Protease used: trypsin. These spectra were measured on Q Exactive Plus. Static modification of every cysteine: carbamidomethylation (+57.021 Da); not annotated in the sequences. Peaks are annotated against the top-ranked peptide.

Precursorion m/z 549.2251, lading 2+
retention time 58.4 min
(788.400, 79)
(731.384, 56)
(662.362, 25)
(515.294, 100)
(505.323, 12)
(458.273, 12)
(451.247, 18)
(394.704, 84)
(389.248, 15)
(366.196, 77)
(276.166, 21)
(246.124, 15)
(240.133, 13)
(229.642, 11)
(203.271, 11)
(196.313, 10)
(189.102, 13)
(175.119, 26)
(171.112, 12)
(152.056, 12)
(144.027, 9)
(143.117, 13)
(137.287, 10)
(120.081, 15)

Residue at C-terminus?
Arginine (R).

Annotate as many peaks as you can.
515.294 is y_5-H3PO4, 175.119 is y_1, 662.362 is y_6-H3PO4, 276.166 is y_2, 389.248 is y_3, 120.081 is F immonium, 240.133 is b_3-H3PO4, 143.117 is a_2, 171.112 is b_2, 458.273 is y_4-H3PO4, 229.642 is y_4-H3PO4++

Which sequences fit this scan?
LGS[Phospho]FGS[Phospho]ITR (prob. 98%)

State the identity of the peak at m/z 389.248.
The peak at m/z 389.248 is the ion y_3, which here means the last 3 residues (ITR), charge 1+.